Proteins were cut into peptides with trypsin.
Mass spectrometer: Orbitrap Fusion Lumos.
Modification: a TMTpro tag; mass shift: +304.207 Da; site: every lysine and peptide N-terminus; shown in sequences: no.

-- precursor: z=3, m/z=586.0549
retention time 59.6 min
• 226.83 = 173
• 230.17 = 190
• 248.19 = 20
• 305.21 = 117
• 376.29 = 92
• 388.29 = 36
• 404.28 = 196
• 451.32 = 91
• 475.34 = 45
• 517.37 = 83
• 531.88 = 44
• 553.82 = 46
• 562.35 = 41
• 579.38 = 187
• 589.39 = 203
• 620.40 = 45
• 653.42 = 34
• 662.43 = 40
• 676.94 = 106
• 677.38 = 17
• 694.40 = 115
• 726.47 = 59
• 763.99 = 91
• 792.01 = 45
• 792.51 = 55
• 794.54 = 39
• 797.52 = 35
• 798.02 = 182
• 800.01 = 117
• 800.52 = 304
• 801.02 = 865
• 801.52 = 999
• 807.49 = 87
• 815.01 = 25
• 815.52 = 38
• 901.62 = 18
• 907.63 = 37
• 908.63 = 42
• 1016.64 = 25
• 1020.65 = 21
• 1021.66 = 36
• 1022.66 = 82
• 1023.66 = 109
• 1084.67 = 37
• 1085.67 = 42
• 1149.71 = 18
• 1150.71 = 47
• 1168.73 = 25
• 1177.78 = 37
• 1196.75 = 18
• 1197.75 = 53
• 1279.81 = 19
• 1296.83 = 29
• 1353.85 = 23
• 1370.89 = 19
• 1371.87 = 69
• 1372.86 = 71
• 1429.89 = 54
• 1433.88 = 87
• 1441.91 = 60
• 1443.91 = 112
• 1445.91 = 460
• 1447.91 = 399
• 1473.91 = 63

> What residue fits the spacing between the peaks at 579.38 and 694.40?
A difference of 115.02 is observed; it matches aspartate (D), residue mass 115.03.

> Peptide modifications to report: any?
No reportable modification.

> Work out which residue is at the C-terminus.
K = lysine.

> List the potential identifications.
VIKLDQK (firm)

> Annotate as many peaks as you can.
| m/z | ion |
|---|---|
| 589.39 | b5^2 |
| 404.28 | b1 |
| 579.38 | y2 |
| 305.21 | cleaved tag |
| 694.40 | y3 |
| 676.94 | y6^2 |
| 376.29 | a1 |
| 451.32 | y1 |
| 807.49 | y4 |
| 517.37 | b2 |
| 475.34 | b3^2 |
| 620.40 | y5^2 |
| 531.88 | b4^2 |
| 562.35 | y2-NH3 |
| 1177.78 | b5 |
| 653.42 | b6^2 |
| 677.38 | y3-NH3 |

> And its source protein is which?
Putative dehydrogenase (Bd3160, Q6MIJ6), residues 66 to 72.

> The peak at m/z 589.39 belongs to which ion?
Ion: b5^2. m/z: 589.39. Corresponds to the first 5 residues (VIKLD), charge 2+.

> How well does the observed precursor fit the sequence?
Theory gives m/z 586.0553; the error is then -0.6 ppm.